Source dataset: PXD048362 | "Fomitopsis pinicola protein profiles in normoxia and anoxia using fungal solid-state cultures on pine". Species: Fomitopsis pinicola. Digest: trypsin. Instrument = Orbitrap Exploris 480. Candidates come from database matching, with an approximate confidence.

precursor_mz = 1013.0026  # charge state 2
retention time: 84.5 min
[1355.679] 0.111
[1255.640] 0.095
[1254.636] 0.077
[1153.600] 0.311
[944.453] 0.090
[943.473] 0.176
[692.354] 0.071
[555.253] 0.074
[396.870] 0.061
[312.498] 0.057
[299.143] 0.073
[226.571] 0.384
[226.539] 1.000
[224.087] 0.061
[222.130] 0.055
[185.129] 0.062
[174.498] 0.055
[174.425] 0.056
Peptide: YYTELTTPLPGWEGEIR
Certainty: 90%
Mods: none
Chemical formula: C94H137N21O29
Calculated mass: 2023.9891 Da
Share of listed intensity explained: 29%
Backbone bonds with an ion: 4 of 16
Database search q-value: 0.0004
Measured neutral mass: 2023.991 Da
Annotated peaks: a2 299.143, y8 943.473, y10 1153.600, y11 1254.636, y11+i 1255.640, y12 1355.679